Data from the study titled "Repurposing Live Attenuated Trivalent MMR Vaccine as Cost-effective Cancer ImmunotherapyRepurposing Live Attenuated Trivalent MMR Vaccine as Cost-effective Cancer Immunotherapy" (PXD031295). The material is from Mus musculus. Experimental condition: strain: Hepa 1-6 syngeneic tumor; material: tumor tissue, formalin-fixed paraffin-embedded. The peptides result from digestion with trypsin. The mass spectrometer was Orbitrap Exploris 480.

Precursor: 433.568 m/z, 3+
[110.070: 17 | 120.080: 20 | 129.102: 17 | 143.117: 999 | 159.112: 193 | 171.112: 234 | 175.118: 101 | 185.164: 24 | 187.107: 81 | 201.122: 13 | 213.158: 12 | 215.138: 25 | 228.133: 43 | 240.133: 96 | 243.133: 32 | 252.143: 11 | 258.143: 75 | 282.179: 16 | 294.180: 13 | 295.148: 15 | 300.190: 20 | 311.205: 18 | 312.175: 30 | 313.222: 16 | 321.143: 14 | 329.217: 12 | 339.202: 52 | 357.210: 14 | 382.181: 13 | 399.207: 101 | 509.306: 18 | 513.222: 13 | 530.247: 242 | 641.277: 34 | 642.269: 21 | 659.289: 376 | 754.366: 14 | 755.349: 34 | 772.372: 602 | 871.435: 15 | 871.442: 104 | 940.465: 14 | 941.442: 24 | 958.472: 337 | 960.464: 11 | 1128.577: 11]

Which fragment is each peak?
y1 +R 175.118
y2 +H 312.175
y3 +S 399.207
y4 +M 530.247
y5 +E 659.289
y6 +L 772.372
y7 +V 871.442
y8 +S 958.472
y10 +GI 1128.577
b2 +GL 171.112
b3 +G 228.133
y2-17 295.148
y3-17 382.181
y4-17 513.222
y5-18 641.277
y5-17 642.269
y5-18^2+ 321.143
y6-18 754.366
y6-17 755.349
y8-18 940.465
y8-17 941.442
b6-18 509.306
a2 143.117
int. SV-28 159.112
int. VL-28 185.164
int. SV 187.107
int. IS 201.122
int. VL 213.158
int. LE-28 215.138
int. GIS-18 240.133
int. LE 243.133
int. GIS 258.143
int. ISV-18 282.179
int. ISV 300.190
int. GISV 357.210
immonium H 110.070

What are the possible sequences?
GLGISVLEMSHR
Confidence in the match: 99%